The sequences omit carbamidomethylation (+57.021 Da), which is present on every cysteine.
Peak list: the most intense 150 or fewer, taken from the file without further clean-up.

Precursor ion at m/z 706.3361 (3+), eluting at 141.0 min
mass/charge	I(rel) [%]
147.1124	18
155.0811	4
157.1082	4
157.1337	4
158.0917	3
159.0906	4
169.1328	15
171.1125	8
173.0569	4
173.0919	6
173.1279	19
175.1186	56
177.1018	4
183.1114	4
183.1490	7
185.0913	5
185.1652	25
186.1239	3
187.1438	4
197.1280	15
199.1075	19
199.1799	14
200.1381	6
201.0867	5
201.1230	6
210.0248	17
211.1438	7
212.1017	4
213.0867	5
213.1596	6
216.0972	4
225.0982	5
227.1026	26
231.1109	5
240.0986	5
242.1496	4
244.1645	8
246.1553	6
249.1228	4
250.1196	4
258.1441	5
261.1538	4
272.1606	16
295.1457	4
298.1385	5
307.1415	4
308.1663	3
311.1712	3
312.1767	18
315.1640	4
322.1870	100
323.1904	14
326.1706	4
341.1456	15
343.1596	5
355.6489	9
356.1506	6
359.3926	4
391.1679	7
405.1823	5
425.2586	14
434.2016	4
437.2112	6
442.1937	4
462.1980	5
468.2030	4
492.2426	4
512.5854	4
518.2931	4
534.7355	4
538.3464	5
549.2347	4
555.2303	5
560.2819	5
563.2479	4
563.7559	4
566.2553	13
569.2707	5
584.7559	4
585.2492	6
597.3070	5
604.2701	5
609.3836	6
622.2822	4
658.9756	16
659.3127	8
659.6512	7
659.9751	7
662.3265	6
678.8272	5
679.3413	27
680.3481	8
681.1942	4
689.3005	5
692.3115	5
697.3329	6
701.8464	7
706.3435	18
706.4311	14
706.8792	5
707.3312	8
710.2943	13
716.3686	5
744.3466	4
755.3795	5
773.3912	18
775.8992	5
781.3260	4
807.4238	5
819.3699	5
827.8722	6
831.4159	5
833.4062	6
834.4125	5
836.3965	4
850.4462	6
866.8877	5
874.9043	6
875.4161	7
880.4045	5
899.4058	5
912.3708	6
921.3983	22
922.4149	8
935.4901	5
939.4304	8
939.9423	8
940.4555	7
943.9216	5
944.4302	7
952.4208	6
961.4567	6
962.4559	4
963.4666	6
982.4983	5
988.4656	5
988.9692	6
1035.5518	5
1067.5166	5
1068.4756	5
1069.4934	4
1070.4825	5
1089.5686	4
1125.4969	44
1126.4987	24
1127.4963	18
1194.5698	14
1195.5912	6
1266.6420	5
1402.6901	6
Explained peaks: y(1)-H2O (157.1082); y(1)-NH3 (158.0917); y(1) (175.1186); y(2) (322.1870); y(2) M+1 (323.1904); internal PEN (341.1456); y(3) (437.2112); internal PENT (442.1937); b(8)++ (462.1980); internal HAMQ (468.2030); y(4)-NH3 (549.2347); y(4) (566.2553); y(16)+++ (658.9756); y(16)+++ M+1 (659.3127); y(16)+++ M+2 (659.6512); y(5)-NH3 (662.3265); y(5) (679.3413); y(5) M+1 (680.3481); y(11)++ (701.8464); internal PENTMH (710.2943); y(6) (807.4238); y(14)++ (874.9043); y(7) (935.4901); y(15)++ (939.4304); y(9) (1194.5698); y(11) (1402.6901)
Peptide matches:
#1 [+43.0058]-VPENTMHAMQQKLEDFR (0.99)
Mods: carbamylation on the N-terminus
Elemental formula: C89H141N27O29S2
Monoisotopic mass: 2115.9830 Da
Precursor mass error: +1.6 ppm
Backbone bonds with an ion: 12 of 16
Source protein: Alpha-actinin-1 (ACTN1, P12814)
Position in protein: 301-317
Taxon: Homo sapiens
Neutral mass: 2115.986 Da
Order not shown by the fragments: N4-M6, H7-A8, M9-Q10

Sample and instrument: This sample is of Homo sapiens origin. Conditions of this sample: material: saphenous vein tissue; clinical group: varicose vein; extract: 0.5 M NaCl extract. Proteins were subjected to digestion with trypsin. Fragmentation: HCD.